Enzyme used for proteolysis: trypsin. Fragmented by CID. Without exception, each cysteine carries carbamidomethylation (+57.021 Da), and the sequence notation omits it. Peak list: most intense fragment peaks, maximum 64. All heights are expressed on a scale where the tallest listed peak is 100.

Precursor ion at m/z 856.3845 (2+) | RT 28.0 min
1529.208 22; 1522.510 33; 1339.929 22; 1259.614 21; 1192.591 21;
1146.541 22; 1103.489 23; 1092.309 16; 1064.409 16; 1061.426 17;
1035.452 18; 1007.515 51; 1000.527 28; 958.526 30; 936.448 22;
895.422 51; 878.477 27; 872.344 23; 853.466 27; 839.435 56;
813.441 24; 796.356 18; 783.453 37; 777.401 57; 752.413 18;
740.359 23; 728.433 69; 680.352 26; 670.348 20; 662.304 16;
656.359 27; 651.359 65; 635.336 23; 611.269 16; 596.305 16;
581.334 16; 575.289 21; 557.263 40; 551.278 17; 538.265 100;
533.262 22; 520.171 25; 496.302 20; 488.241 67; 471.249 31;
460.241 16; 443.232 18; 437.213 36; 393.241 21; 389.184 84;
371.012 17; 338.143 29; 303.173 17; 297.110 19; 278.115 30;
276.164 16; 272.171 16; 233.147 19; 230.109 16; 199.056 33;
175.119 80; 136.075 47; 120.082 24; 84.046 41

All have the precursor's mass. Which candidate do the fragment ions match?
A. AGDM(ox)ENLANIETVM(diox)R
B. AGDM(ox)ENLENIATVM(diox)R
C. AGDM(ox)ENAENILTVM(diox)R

C, which is AGDM(ox)ENAENILTVM(diox)R. Matched b and y ion counts: 6 for A, 7 for B and 10 for C.

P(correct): 90%
Interpreted peaks: {"175.119": "y1", "338.143": "y2", "437.213": "y3", "538.265": "y4", "651.359": "y5", "878.477": "y7", "1007.515": "y8", "1192.591": "y10", "520.171": "b5", "1061.426": "b10"}